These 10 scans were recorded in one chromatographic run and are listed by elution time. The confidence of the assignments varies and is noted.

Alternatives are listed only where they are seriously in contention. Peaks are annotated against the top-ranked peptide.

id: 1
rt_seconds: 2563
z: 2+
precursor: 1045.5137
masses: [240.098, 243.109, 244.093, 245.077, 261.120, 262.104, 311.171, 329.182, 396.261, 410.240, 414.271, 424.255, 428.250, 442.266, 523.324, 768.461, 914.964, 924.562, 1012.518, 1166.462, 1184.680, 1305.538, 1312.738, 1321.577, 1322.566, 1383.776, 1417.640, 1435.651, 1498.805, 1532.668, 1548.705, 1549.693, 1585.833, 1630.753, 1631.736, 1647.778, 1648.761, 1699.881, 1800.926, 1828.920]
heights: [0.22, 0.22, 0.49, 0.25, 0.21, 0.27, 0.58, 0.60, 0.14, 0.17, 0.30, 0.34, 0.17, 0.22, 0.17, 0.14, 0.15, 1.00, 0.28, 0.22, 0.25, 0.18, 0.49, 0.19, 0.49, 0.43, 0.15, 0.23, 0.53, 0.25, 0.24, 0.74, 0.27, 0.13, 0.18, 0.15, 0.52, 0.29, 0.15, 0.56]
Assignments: 262.104 is y(2); 1166.462 is y(10); 1322.566 is y(11); 1435.651 is y(12); 1549.693 is y(13); 1648.761 is y(14); 329.182 is b(4); 442.266 is b(5); 768.461 is b(8); 924.562 is b(9); 1184.680 is b(11); 1312.738 is b(12); 1383.776 is b(13); 1498.805 is b(14); 1585.833 is b(15); 1699.881 is b(16); 1828.920 is b(17); 914.964 is b(17)++; 244.093 is y(2)-H2O; 245.077 is y(2)-NH3; 1305.538 is y(11)-NH3; 1417.640 is y(12)-H2O; 1532.668 is y(13)-NH3; 1630.753 is y(14)-H2O; 1631.736 is y(14)-NH3; 311.171 is b(4)-H2O; 424.255 is b(5)-H2O; 523.324 is b(6)-H2O; 414.271 is a(5); 1800.926 is a(17); 428.250 is TIVN internal
Suggested sequence: LGGTIVNIRPYQADSNEQN[Deamidated] (very likely, 95%)

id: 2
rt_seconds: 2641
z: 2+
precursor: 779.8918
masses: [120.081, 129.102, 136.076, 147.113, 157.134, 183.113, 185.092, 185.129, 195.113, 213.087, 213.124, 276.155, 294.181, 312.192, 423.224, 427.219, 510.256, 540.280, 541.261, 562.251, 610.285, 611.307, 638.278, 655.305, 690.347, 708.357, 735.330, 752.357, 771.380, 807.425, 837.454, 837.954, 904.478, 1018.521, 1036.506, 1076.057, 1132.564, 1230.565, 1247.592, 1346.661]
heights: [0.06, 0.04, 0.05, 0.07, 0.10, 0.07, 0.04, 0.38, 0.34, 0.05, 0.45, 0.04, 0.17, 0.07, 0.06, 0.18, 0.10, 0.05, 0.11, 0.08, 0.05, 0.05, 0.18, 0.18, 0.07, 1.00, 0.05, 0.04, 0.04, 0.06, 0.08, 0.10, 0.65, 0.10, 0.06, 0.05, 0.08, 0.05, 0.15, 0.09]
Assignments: 147.113 is y(1); 276.155 is y(2); 423.224 is y(3); 510.256 is y(4); 611.307 is y(5); 708.357 is y(6); 807.425 is y(7); 904.478 is y(8); 1018.521 is y(9); 1132.564 is y(10); 1247.592 is y(11); 1346.661 is y(12); 213.124 is b(2); 312.192 is b(3); 427.219 is b(4); 541.261 is b(5); 655.305 is b(6); 752.357 is b(7); 129.102 is y(1)-H2O; 690.347 is y(6)-H2O; 1230.565 is y(11)-NH3; 195.113 is b(2)-H2O; 294.181 is b(3)-H2O; 638.278 is b(6)-NH3; 735.330 is b(7)-NH3; 185.129 is a(2); 771.380 is precursor-NH3++; 562.251 is PTSFE internal; 120.081 is F immonium
Suggested sequence: [Delta:H(2)C(2)]-VSVDNNPVPTSFEK (very likely, 85%)

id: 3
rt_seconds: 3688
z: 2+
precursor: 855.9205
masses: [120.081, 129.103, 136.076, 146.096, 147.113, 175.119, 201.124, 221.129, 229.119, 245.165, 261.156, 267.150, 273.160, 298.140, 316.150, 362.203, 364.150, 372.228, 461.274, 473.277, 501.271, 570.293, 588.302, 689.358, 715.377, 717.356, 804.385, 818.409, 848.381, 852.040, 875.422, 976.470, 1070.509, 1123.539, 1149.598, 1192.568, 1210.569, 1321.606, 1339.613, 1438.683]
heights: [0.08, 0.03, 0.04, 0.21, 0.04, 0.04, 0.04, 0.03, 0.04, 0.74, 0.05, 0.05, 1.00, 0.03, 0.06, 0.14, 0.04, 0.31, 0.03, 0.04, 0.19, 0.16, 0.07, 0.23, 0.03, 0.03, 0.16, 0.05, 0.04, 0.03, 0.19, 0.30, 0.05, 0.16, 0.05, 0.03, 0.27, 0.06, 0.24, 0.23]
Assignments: 147.113 is y(1); 261.156 is y(2); 362.203 is y(3); 461.274 is y(4); 689.358 is y(7); 804.385 is y(8); 875.422 is y(9); 976.470 is y(10); 1123.539 is y(11); 1210.569 is y(12); 1339.613 is y(13); 1438.683 is y(14); 273.160 is b(2); 372.228 is b(3); 501.271 is b(4); 588.302 is b(5); 129.103 is y(1)-H2O; 1192.568 is y(12)-H2O; 1321.606 is y(13)-H2O; 570.293 is b(5)-H2O; 717.356 is b(6)-H2O; 818.409 is b(7)-H2O; 245.165 is a(2); 473.277 is a(4); 201.124 is VT internal; 229.119 is VE internal; 298.140 is VES-H2O internal; 316.150 is VES internal; 364.150 is ESF internal; 120.081 is F immonium
Suggested sequence: [Delta:H(2)C(2)]-VFVESFTADGGNVTNK (likely, 80%)

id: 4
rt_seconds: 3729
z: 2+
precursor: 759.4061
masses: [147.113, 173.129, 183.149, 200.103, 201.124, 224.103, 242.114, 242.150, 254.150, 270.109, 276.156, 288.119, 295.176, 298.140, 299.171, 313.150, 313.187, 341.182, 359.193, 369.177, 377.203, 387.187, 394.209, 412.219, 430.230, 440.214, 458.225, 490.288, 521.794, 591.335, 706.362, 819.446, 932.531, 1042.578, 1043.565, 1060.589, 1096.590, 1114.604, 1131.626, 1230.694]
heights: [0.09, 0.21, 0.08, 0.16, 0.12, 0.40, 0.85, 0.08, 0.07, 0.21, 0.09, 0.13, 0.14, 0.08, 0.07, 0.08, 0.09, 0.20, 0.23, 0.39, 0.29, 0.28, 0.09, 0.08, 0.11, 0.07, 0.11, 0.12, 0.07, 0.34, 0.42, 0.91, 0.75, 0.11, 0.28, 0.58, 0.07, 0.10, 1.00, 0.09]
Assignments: 147.113 is y(1); 276.156 is y(2); 377.203 is y(3); 490.288 is y(4); 591.335 is y(5); 706.362 is y(6); 819.446 is y(7); 932.531 is y(8); 1060.589 is y(9); 1131.626 is y(10); 1230.694 is y(11); 288.119 is b(3); 387.187 is b(4); 458.225 is b(5); 359.193 is y(3)-H2O; 1042.578 is y(9)-H2O; 1043.565 is y(9)-NH3; 521.794 is y(9)-H2O++; 1114.604 is y(10)-NH3; 270.109 is b(3)-H2O; 369.177 is b(4)-H2O; 440.214 is b(5)-H2O; 430.230 is a(5); 173.129 is TV-CO internal; 200.103 is AQ internal; 201.124 is TV internal; 242.150 is QI internal; 299.171 is VAQ internal; 313.187 is AQI internal
Suggested sequence: AS[Formyl]TVAQIIDTLTEK (toss-up, 45%); alternatively AST[Formyl]VAQIIDTLTEK (long shot, 30%); alternatively [Formyl]-ASTVAQIIDTLTEK (long shot, 15%)

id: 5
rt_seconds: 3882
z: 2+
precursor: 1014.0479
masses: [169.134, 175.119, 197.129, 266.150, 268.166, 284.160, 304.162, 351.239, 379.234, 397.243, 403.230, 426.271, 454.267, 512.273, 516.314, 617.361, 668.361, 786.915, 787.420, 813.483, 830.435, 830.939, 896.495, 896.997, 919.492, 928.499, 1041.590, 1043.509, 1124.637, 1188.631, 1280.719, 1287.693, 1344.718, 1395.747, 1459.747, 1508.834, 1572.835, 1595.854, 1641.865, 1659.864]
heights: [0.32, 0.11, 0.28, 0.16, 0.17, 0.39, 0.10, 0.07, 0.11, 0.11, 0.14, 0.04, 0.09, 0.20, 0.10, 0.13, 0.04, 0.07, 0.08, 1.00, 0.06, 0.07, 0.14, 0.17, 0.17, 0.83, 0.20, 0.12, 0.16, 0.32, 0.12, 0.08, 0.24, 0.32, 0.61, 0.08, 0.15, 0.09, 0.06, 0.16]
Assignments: 175.119 is y(1); 304.162 is y(2); 403.230 is y(3); 516.314 is y(4); 617.361 is y(5); 813.483 is y(7); 1041.590 is y(9); 1188.631 is y(10); 1287.693 is y(11); 1344.718 is y(12); 1459.747 is y(13); 1572.835 is y(14); 786.915 is y(14)++; 1659.864 is y(15); 830.435 is y(15)++; 268.166 is b(3); 454.267 is b(5); 1124.637 is y(10)-CH4SO; 1280.719 is y(12)-CH4SO; 1395.747 is y(13)-CH4SO; 1508.834 is y(14)-CH4SO; 1641.865 is y(15)-H2O; 919.492 is y(17)-H2O++; 426.271 is a(5); 169.134 is PV-CO internal; 197.129 is PV internal; 266.150 is PVS-H2O internal; 284.160 is PVS internal; 397.243 is IPVS internal; 512.273 is PVSLN[Deamidated] internal; 787.420 is y(14)++ 13C; 830.939 is y(15)++ 13C
Suggested sequence: GIPVSLN[Deamidated]GVM[Oxidation]LDPVTLVER as its M+1 isotope (very likely, 90%)

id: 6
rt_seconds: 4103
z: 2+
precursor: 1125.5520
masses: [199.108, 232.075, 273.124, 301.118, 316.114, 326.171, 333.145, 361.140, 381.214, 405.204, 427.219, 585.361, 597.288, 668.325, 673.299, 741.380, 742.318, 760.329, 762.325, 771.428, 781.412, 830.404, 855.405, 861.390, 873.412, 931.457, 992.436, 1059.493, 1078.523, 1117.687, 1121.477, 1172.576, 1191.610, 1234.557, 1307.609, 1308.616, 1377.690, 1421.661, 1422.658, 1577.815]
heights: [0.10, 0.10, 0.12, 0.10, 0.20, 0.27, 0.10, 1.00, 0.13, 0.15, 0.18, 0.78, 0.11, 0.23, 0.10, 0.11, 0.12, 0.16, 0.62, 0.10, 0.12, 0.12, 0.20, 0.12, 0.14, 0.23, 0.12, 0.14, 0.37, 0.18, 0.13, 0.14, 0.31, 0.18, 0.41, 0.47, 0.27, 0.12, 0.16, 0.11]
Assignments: 585.361 is y(5); 771.428 is y(7); 931.457 is y(8); 1078.523 is y(9); 1191.610 is y(10); 1377.690 is y(11); 1577.815 is y(13); 673.299 is b(6); 760.329 is b(7); 873.412 is b(8); 1059.493 is b(9); 1172.576 is b(10); 742.318 is b(7)-H2O; 855.405 is b(8)-H2O; 326.171 is PDL internal
Suggested sequence: LGTIC[Trioxidation]HSLWLFC[Carbamidomethyl]ADPDLLK (long shot, 35%)

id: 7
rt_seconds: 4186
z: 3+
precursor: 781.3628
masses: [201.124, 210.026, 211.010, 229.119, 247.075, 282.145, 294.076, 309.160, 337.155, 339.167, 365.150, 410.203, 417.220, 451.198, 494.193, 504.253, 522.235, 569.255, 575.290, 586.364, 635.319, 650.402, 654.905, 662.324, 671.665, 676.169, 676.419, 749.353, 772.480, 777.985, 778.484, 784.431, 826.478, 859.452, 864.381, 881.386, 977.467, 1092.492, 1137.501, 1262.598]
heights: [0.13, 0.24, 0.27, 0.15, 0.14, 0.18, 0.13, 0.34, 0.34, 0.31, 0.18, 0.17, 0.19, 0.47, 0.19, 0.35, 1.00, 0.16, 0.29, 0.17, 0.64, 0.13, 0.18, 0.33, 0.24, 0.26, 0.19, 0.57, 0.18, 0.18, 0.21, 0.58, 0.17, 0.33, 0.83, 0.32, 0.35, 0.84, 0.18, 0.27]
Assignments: 417.220 is y(4); 504.253 is y(5); 575.290 is y(6); 662.324 is y(7); 749.353 is y(8); 864.381 is y(9); 977.467 is y(10); 1092.492 is y(11); 1262.598 is y(13); 337.155 is b(2); 451.198 is b(3); 522.235 is b(4); 635.319 is b(5); 881.386 is b(7); 1137.501 is b(10); 309.160 is a(2); 201.124 is ID-CO internal; 229.119 is ID internal; 247.075 is MD internal
Suggested sequence: [Delta:H(2)C(2)]-FYNALMDAQGIDLDSSASGQGR (very likely, 90%)

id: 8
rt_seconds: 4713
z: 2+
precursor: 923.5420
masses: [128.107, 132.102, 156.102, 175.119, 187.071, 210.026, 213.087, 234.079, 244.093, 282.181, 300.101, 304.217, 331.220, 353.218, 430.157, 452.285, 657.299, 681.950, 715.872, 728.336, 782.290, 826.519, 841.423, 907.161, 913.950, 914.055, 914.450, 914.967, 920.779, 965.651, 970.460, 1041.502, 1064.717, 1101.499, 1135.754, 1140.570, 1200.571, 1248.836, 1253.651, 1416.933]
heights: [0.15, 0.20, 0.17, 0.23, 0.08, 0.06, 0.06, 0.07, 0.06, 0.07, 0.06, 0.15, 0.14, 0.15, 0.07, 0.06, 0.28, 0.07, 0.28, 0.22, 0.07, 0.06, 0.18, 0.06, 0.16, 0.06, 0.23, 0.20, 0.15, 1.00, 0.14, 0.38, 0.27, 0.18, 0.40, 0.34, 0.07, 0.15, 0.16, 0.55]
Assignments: 175.119 is y(1); 965.651 is y(8); 1064.717 is y(9); 1135.754 is y(10); 1248.836 is y(11); 1416.933 is y(13); 187.071 is b(2); 430.157 is b(4); 282.181 is PAL internal; 353.218 is PALA internal; 452.285 is PALAV internal
Suggested sequence: AN[Deamidated]NEPALAVPLLLQIIR (very likely, 85%)

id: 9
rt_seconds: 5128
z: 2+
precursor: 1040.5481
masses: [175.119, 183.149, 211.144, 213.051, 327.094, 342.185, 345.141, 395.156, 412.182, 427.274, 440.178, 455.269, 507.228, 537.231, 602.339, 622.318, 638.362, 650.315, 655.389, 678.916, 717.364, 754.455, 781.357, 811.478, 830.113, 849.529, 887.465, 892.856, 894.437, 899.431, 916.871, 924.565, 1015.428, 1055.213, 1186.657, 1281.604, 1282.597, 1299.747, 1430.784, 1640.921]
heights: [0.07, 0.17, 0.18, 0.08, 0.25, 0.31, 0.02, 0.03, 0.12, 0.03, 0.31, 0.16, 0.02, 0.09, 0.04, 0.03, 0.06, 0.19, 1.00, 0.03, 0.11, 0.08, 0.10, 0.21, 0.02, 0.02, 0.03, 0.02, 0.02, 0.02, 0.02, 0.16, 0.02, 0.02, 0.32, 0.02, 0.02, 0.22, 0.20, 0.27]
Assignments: 175.119 is y(1); 655.389 is y(6); 754.455 is y(7); 811.478 is y(8); 924.565 is y(9); 1186.657 is y(11); 1299.747 is y(12); 1430.784 is y(13); 1640.921 is y(15); 213.051 is b(2); 327.094 is b(3); 440.178 is b(4); 537.231 is b(5); 650.315 is b(6); 781.357 is b(7); 894.437 is b(8); 638.362 is y(6)-NH3; 412.182 is a(4); 622.318 is a(6); 183.149 is IP-CO internal; 211.144 is IP internal; 342.185 is PIM internal; 455.269 is IPIM internal; 507.228 is MIFD internal; 602.339 is PIMIF internal; 717.364 is PIMIFD internal
Suggested sequence: DN[Ammonia-loss]NIPIMIFDLGVPGNIVR (toss-up, 60%); alternatively DNN[Ammonia-loss]IPIMIFDLGVPGNIVR (long shot, 10%)

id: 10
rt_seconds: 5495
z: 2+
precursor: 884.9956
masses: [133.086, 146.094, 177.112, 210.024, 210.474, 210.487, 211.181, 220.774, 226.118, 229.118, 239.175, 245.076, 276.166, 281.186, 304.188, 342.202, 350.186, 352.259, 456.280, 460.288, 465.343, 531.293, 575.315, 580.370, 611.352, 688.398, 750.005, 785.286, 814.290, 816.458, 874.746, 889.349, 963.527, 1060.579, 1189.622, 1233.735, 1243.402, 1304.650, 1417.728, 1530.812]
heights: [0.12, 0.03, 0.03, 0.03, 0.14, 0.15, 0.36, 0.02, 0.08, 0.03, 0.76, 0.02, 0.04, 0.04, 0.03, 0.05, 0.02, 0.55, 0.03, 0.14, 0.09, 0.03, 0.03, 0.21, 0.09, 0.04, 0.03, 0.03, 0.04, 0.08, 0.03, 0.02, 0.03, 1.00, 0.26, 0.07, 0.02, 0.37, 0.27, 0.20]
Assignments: 276.166 is y(2); 460.288 is y(4); 575.315 is y(5); 688.398 is y(6); 816.458 is y(8); 963.527 is y(9); 1060.579 is y(10); 1189.622 is y(11); 1304.650 is y(12); 1417.728 is y(13); 1530.812 is y(14); 239.175 is b(2); 352.259 is b(3); 465.343 is b(4); 580.370 is b(5); 211.181 is a(2); 229.118 is LD internal; 245.076 is DE internal; 342.202 is LLD internal
Suggested sequence: [Delta:H(2)C(2)]-VLLLDEPFGALDALTR (very likely, 85%)

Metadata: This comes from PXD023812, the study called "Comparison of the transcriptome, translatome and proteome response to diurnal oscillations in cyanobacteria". Material from Synechocystis sp. PCC 6803 substr. GT-I was analysed. The sample: strain: PCC 6803 substrain GT-I; material: cells; medium: BG-11; setting: turbidostat photobioreactor, artificial day-night light regime, 7% CO2. Protein cleavage by trypsin. Data were collected with HCD fragmentation on Q Exactive HF.